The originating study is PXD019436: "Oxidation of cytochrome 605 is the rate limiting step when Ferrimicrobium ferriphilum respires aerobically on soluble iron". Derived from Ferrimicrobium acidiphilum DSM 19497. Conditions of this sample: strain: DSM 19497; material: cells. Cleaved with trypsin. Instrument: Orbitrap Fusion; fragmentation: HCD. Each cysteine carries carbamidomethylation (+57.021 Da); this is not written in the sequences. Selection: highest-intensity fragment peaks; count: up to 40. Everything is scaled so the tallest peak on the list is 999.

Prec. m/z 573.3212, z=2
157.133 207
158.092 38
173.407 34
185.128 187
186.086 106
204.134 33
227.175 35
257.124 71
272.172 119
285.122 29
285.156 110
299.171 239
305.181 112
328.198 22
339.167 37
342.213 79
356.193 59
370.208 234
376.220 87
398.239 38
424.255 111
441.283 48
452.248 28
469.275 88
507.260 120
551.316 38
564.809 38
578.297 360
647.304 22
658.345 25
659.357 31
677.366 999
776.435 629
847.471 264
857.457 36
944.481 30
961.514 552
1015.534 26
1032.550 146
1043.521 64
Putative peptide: LANAVVAMATGK (99%)
Modifications: none
Formula: C49H88N14O15S
Calculated mass: 1144.6274 Da
Error: +0.4 ppm
Share of listed intensity explained: 89%
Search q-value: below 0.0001
Protein's organism: Ferrimicrobium acidiphilum
Residues whose order the peaks leave open: G11-K12
Fragment ions:
157.133 207 a2
158.092 38 internal-AN-CO
173.407 34 ?
185.128 187 b2
186.086 106 internal-AN
204.134 33 y2
227.175 35 ?
257.124 71 internal-ANA
272.172 119 ?
285.122 29 ?
285.156 110 internal-NAV
299.171 239 b3
305.181 112 y3
328.198 22 ?
339.167 37 ?
342.213 79 a4
356.193 59 internal-ANAV
370.208 234 b4
376.220 87 y4
398.239 38 ?
424.255 111 ?
441.283 48 a5
452.248 28 b5-NH3
469.275 88 b5
507.260 120 y5
551.316 38 b6-NH3
564.809 38 precursor-NH3++
578.297 360 y6
647.304 22 ?
658.345 25 ?
659.357 31 y7-H2O
677.366 999 y7
776.435 629 y8
847.471 264 y9
857.457 36 ?
944.481 30 y10-NH3
961.514 552 y10
1015.534 26 ?
1032.550 146 y11
1043.521 64 ?